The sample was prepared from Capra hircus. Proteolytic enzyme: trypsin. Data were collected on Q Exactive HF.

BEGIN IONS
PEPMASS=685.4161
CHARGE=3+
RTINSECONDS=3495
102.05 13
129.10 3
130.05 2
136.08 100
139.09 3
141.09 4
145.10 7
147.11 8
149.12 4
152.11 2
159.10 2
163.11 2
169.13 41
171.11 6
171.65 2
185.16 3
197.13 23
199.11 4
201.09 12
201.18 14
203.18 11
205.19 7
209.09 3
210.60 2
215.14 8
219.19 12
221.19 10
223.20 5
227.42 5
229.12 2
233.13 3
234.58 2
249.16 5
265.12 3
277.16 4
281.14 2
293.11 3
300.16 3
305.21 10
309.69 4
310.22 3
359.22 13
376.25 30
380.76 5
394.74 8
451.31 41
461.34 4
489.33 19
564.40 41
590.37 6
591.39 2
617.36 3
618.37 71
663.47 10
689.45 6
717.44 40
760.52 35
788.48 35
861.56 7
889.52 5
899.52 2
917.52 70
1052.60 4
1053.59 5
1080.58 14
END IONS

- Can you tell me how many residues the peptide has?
  Residues: 13.

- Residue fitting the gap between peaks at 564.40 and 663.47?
  Gap of 99.07 observed, consistent with residue mass 99.07 for valine (V).

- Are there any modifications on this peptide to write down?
  Yes, this peptide has an iTRAQ 8-plex tag on the N-terminus and an iTRAQ 8-plex tag on K13.

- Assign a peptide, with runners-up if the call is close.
  [+304.2054]-ALEVAEYLTPVLK[+304.2054] - 99%

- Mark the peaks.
  451.31 y1, 564.40 y2, 663.47 y3, 760.52 y4, 380.76 y4^2, 861.56 y5, 376.25 b1, 489.33 b2, 618.37 b3, 717.44 b4, 788.48 b5, 917.52 b6, 1080.58 b7, 899.52 b6-H2O, 461.34 a2, 590.37 a3, 689.45 a4, 889.52 a6, 169.13 int(PV-CO), 171.11 int(VA), 197.13 int(PV), 199.11 int(TP), 201.09 int(AE), 215.14 int(LT), 229.12 int(EV), 249.16 int(YL-CO), 265.12 int(EY-CO), 277.16 int(YL), 293.11 int(EY), 300.16 int(EVA), 102.05 imm. E, 136.08 imm. Y, 305.21 cleaved tag

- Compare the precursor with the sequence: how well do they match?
  Since the calculated m/z is 685.4168, the error works out to -1.0 ppm.

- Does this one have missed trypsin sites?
  No site was missed.